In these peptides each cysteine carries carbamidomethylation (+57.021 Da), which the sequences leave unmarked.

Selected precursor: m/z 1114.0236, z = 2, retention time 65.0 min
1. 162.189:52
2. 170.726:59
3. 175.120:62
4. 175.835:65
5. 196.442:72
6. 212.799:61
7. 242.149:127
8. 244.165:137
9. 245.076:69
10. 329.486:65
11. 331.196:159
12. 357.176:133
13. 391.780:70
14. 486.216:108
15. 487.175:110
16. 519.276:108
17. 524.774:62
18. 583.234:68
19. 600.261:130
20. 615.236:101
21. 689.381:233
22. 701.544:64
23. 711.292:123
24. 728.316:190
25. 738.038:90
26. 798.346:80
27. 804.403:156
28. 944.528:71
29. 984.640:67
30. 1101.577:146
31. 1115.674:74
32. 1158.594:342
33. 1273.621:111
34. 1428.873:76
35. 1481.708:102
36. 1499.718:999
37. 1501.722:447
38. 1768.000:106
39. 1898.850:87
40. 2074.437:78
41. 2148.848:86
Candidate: IQDENQPEDGPSIDGLSTSPK
Assignment confidence: 99%
Alternatives: none
PTMs: none
Calculated mass: 2226.0288 Da
Error: +1.7 ppm
Matched intensity: 64%
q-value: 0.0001
Protein's organism: Sparus aurata
Measured neutral mass: 2226.033 Da
Order not fixed by the main ion series: I1-Q2, P7-E8, P11-I13, G15-L16, S17-T18, P20-K21
Assignments: [(242.149, "b2"), (244.165, "y2"), (245.076, "int. DE"), (331.196, "y3"), (357.176, "b3"), (486.216, "b4"), (487.175, "int. QDEN"), (519.276, "y5"), (583.234, "b5-17"), (600.261, "b5"), (689.381, "y7"), (711.292, "b6-17"), (728.316, "b6"), (804.403, "y8"), (1101.577, "y11"), (1158.594, "y12"), (1273.621, "y13"), (1481.708, "y15-18"), (1499.718, "y15")]

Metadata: Sample organism: Sparus aurata. The digesting enzyme was trypsin. Instrument for these spectra: Q Exactive.